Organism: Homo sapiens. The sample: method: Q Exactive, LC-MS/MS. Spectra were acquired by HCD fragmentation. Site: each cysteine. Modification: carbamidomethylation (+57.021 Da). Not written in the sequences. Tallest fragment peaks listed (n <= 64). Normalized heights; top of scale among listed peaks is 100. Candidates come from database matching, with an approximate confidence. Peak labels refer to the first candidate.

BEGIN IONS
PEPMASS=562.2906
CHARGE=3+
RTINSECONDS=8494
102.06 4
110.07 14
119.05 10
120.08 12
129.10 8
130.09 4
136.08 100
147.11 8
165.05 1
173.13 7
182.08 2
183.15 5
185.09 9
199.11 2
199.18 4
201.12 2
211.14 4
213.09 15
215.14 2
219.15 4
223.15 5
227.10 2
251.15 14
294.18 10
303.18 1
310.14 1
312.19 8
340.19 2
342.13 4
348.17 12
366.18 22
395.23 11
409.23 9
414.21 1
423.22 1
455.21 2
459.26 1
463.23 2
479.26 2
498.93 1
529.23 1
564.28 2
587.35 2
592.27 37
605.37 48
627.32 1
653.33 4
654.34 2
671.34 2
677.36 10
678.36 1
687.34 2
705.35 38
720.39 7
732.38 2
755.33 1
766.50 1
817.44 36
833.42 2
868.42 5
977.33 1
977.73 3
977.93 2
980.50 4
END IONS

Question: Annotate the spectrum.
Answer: 147.11 y1 +K, 294.18 y2 +F, 395.23 y3 +T, 605.37 y5 +PL, 303.18 y5(2+), 720.39 y6 +D, 817.44 y7 +P, 409.23 y7(2+), 980.50 y8 +Y, 251.15 b2 +HL, 366.18 b3 +D, 463.23 b4 +P, 592.27 b5 +E, 705.35 b6 +I, 868.42 b7 +Y, 129.10 y1-18, 130.09 y1-17, 587.35 y5-18, 348.17 b3-18, 687.34 b6-18, 223.15 a2, 564.28 a5, 677.36 a6, 183.15 PL-28 internal, 185.09 DP-28 internal, 199.11 PE-28 internal, 211.14 PL internal, 213.09 DP internal, 215.14 LT internal, 227.10 PE internal, 310.14 PDP internal, 312.19 PLT internal, 340.19 PEI internal, 342.13 DPE internal, 423.22 PDPL internal, 455.21 LDPE internal, 459.26 PLTF internal, 671.34 PDPLTF internal, 102.06 imm E, 110.07 imm H, 120.08 imm F, 136.08 imm Y

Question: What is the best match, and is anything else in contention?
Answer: HLDPEIYPDPLTFK
Confidence in the match: firm, 99%
Could also be: none

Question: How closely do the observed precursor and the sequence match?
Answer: The calculated m/z is 562.2909, so the error is -0.5 ppm.

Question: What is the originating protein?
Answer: Cytochrome P450 7A1 (CYP7A1, P22680), residues 395 to 408.